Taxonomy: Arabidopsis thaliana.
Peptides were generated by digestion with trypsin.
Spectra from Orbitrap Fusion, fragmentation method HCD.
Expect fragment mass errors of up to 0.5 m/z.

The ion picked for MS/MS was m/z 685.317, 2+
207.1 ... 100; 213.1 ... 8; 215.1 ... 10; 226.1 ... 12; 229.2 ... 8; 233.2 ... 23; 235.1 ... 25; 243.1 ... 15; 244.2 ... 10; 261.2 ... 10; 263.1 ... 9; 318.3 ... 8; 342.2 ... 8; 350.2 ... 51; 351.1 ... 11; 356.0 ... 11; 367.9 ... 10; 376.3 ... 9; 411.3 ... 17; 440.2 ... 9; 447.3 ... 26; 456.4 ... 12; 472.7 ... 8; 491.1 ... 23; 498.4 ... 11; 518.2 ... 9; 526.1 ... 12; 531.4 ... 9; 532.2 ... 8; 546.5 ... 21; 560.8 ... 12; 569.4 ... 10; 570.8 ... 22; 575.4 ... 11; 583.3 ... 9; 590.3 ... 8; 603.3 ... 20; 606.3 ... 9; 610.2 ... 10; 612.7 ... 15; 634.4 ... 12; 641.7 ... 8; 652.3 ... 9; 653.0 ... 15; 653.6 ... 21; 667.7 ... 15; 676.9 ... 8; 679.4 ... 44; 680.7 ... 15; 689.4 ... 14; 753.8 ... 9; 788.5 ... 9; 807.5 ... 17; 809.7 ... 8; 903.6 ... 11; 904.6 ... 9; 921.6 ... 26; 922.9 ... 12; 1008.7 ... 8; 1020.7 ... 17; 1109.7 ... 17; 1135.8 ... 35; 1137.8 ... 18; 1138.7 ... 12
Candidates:
1. SFDVNKPGYEVD - 0.99
Theoretical neutral mass: 1368.6198 Da | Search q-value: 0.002 | Measured neutral mass: 1368.619 Da | Cleavage: one end was not made by the enzyme | Order not fixed by the main ion series: S1-F2, G8-Y9, V11-D12
Peak identities:
207.1 ... 100 a2; 213.1 ... 8 unassigned; 215.1 ... 10 unassigned; 226.1 ... 12 unassigned; 229.2 ... 8 unassigned; 233.2 ... 23 y2; 235.1 ... 25 b2; 243.1 ... 15 unassigned; 244.2 ... 10 unassigned; 261.2 ... 10 unassigned; 263.1 ... 9 unassigned; 318.3 ... 8 unassigned; 342.2 ... 8 unassigned; 350.2 ... 51 b3; 351.1 ... 11 b3 M+1; 356.0 ... 11 unassigned; 367.9 ... 10 unassigned; 376.3 ... 9 unassigned; 411.3 ... 17 unassigned; 440.2 ... 9 unassigned; 447.3 ... 26 unassigned; 456.4 ... 12 unassigned; 472.7 ... 8 unassigned; 491.1 ... 23 unassigned; 498.4 ... 11 unassigned; 518.2 ... 9 unassigned; 526.1 ... 12 unassigned; 531.4 ... 9 unassigned; 532.2 ... 8 unassigned; 546.5 ... 21 unassigned; 560.8 ... 12 unassigned; 569.4 ... 10 unassigned; 570.8 ... 22 unassigned; 575.4 ... 11 unassigned; 583.3 ... 9 unassigned; 590.3 ... 8 unassigned; 603.3 ... 20 unassigned; 606.3 ... 9 unassigned; 610.2 ... 10 unassigned; 612.7 ... 15 unassigned; 634.4 ... 12 unassigned; 641.7 ... 8 unassigned; 652.3 ... 9 unassigned; 653.0 ... 15 unassigned; 653.6 ... 21 unassigned; 667.7 ... 15 unassigned; 676.9 ... 8 unassigned; 679.4 ... 44 y6; 680.7 ... 15 unassigned; 689.4 ... 14 unassigned; 753.8 ... 9 unassigned; 788.5 ... 9 b7; 807.5 ... 17 y7; 809.7 ... 8 unassigned; 903.6 ... 11 y8-H2O; 904.6 ... 9 unassigned; 921.6 ... 26 y8; 922.9 ... 12 unassigned; 1008.7 ... 8 b9; 1020.7 ... 17 y9; 1109.7 ... 17 unassigned; 1135.8 ... 35 y10; 1137.8 ... 18 unassigned; 1138.7 ... 12 unassigned